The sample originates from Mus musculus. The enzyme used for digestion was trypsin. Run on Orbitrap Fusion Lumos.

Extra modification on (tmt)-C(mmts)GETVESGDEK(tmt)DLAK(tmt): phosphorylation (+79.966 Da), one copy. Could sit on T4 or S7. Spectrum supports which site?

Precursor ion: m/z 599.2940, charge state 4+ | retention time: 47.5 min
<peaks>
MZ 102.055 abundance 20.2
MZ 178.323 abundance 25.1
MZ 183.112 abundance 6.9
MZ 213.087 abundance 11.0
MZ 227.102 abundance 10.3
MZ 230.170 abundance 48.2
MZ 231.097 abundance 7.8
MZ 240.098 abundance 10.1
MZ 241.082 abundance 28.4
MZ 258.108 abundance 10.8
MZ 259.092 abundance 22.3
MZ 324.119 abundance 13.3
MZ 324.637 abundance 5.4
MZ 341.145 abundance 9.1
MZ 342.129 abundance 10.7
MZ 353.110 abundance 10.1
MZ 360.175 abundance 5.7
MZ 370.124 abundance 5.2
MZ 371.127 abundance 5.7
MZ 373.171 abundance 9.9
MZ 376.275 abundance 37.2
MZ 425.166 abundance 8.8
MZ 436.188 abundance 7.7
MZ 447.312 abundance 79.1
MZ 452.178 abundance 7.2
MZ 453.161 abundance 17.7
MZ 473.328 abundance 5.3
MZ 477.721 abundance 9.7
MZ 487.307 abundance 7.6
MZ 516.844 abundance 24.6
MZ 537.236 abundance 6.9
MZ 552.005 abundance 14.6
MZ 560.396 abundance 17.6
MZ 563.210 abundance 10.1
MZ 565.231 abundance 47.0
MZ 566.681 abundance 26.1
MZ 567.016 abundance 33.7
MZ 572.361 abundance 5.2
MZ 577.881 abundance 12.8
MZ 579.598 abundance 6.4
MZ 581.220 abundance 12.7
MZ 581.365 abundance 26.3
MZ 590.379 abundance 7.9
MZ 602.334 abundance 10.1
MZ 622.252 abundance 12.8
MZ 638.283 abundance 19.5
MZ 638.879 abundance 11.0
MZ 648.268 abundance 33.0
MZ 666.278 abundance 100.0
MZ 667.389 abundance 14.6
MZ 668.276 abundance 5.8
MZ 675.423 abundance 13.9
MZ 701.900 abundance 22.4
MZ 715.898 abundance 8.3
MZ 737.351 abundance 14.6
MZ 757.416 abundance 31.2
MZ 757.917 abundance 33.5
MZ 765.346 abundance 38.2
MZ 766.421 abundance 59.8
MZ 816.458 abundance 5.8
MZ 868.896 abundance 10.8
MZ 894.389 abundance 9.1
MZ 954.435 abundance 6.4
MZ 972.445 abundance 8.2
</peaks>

The peptide is (tmt)-C(mmts)GETVES(ph)GDEK(tmt)DLAK(tmt); the site is S7. A modification at S7 accounts for b4 at 666.278, b5 at 765.346 and b6 at 894.389, whereas one at T4 does not.

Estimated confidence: very high
Ions assigned:
m/z 102.055: E immonium
m/z 213.087: internal-ET-H2O
m/z 230.170: whole tag
m/z 231.097: internal-ET
m/z 376.275: y1
m/z 436.188: b2
m/z 447.312: y2
m/z 487.307: internal-EK(tmt)
m/z 516.844: y5 2+
m/z 537.236: a3
m/z 560.396: y3
m/z 565.231: b3
m/z 572.361: y6-H2O 2+
m/z 581.365: y6 2+
m/z 602.334: internal-DEK(tmt)
m/z 638.283: a4
m/z 638.879: y7 2+
m/z 648.268: b4-H2O
m/z 666.278: b4
m/z 667.389: y8 2+
m/z 675.423: y4
m/z 701.900: y9-H3PO4 2+
m/z 737.351: a5
m/z 765.346: b5
m/z 766.421: y10-H3PO4 2+
m/z 868.896: b12-H3PO4 2+
m/z 894.389: b6